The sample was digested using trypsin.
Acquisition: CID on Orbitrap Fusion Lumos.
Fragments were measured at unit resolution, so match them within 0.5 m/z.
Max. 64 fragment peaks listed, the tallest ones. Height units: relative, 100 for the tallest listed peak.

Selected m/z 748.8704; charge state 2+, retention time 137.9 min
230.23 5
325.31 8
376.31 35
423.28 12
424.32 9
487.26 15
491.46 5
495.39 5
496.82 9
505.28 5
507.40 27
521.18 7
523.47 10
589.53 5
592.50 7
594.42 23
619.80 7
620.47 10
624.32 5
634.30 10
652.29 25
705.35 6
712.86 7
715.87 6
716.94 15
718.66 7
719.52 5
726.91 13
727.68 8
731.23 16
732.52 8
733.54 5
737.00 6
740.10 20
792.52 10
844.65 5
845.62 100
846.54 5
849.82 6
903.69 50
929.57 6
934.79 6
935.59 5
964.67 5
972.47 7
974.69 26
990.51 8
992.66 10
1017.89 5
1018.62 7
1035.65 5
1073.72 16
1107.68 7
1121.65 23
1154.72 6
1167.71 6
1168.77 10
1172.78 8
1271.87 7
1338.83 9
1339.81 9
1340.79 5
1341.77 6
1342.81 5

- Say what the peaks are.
  - y1, 376.31
- y2, 507.40
- y3, 620.47
- y5, 845.62
- y5++, 423.28
- y6, 992.66
- y6++, 496.82
- y7, 1107.68
- y8++, 619.80
- b4, 505.28
- b5, 652.29
- b8, 990.51
- b9, 1121.65
- b4-H2O, 487.26
- b5-H2O, 634.30
- b8-H2O, 972.47
- a5, 624.32
- precursor-H2O++, 740.10
- y5 13C, 846.54

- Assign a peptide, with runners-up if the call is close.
    EEMDFPQLMK[+229.1629], probability 99%

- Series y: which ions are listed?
  y1, y2, y3, y5, y6, y7 and y8.

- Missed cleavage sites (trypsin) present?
  No site was missed.

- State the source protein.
  Eukaryotic translation initiation factor 3 subunit D (EIF3D, O15371), residues 172 to 181.

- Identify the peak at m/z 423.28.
  The m/z 423.28 peak is y5++, meaning the last 5 residues (PQLMK), charge 2+.